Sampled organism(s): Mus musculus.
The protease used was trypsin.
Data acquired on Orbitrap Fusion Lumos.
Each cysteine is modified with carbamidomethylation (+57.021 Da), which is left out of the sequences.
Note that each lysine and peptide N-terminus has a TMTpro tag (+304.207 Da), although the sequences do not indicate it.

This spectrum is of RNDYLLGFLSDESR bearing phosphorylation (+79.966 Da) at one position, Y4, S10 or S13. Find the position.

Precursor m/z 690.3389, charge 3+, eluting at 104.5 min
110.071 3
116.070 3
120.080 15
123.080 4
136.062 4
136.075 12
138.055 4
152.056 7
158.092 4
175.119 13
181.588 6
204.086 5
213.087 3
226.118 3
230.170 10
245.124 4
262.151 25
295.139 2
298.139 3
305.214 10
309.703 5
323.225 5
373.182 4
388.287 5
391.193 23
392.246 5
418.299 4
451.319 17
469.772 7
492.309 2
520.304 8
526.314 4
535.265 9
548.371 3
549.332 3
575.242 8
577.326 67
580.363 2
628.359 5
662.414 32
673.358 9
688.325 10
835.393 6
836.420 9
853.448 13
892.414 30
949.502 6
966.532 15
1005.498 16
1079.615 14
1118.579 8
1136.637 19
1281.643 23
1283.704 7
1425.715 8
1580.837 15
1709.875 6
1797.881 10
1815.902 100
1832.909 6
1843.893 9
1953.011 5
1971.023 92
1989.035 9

Localization to S10 is in line with y2 at 262.151 and y3 at 391.193; localization to S13 is not. The fragment evidence, b5 at 966.532, b6 at 1079.615 and b7 at 1136.637, agrees with S10 but not with Y4. It sits on S10: RNDYLLGFLS(+79.97)DESR.

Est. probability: 0.99
Fragment matches: 120.08: imm. F, 136.08: imm. Y, 158.09: y1-NH3, 175.12: y1, 245.12: y2-NH3, 262.15: y2, 305.21: cleaved tag, 373.18: y3-H2O, 391.19: y3, 575.24: y5-H3PO4, 673.36: b3-NH3, 688.33: y6-H3PO4, 835.39: y7-H3PO4, 836.42: b4-NH3, 853.45: b4, 892.41: y8-H3PO4, 949.50: b5-NH3, 966.53: b5, 1005.50: y9-H3PO4, 1079.62: b6, 1118.58: y10-H3PO4, 1136.64: b7, 1281.64: y11-H3PO4, 1283.70: b8, 1580.84: b11-H3PO4, 1709.88: b12-H3PO4